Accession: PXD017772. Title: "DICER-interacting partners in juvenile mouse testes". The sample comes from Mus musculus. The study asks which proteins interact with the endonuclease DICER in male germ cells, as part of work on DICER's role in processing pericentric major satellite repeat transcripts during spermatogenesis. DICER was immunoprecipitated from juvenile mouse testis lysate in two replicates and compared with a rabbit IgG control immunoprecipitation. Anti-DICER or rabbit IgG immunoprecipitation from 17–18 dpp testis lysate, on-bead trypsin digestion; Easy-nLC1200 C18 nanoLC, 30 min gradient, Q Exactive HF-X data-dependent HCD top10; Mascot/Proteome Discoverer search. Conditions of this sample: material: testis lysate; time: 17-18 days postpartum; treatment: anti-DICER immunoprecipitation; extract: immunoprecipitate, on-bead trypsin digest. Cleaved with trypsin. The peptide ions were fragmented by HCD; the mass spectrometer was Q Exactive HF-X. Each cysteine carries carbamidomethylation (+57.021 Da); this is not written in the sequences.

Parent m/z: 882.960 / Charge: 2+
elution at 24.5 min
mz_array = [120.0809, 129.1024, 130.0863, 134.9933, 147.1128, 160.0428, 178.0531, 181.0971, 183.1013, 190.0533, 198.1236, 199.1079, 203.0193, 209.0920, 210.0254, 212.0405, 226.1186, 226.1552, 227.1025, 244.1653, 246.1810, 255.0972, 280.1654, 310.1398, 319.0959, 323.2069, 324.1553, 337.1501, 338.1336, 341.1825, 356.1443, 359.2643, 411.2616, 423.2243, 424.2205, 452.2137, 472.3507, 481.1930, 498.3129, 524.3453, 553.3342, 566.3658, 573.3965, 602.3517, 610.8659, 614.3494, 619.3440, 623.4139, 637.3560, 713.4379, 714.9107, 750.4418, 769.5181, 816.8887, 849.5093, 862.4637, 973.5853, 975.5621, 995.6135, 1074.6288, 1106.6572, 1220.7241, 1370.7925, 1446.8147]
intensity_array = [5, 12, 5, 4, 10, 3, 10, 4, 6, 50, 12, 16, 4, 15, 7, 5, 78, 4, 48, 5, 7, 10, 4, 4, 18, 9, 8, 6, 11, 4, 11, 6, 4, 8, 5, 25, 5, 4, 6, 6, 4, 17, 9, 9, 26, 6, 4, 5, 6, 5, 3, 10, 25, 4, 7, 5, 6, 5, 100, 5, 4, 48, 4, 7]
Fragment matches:
mz,ion
129.10,y1-H2O
130.09,y1-NH3
147.11,y1
190.05,b1
198.12,PQ-CO internal
199.11,EP-CO internal
209.09,EP-H2O internal
226.12,PQ internal
227.10,EP internal
246.18,y2
255.10,b2-CH4SO
319.10,b2
324.16,PEP internal
338.13,EPE-H2O internal
356.14,EPE internal
359.26,y3
411.26,PVTL internal
423.22,PEPV internal
452.21,PEPQ internal
472.35,y4
481.19,b4-CH4SO
498.31,y9(2+)
524.35,PVTLL internal
553.33,y10-H2O(2+)
573.40,y5
602.35,y11-NH3(2+)
610.87,y11(2+)
623.41,PVTLLV internal
637.36,PEPVTL internal
714.91,y13-H2O(2+)
769.52,y7
995.61,y9
1220.72,y11
1446.81,y13
Proposed peptide: (+42.01)-M(+15.99)EPEPQPEPVTLLVK
Match confidence: firm
Not ruled out: none in contention
Mods: acetylation on the N-terminus and oxidation on M1 | Chemical formula: C79H129N17O26S | Theoretical neutral mass: 1763.9015 Da | Matched intensity: 78% | Cleavages seen: 10 of 14 | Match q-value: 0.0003 | Protein match: Homocysteine-responsive endoplasmic reticulum-resident ubiquitin-like domain member 1 protein (Herpud1, Q9JJK5) | Protein positions: 1-15 | Organism: Mus musculus | Order not shown by the fragments: P3-E4, P5-Q6, P7-E8, P9-V10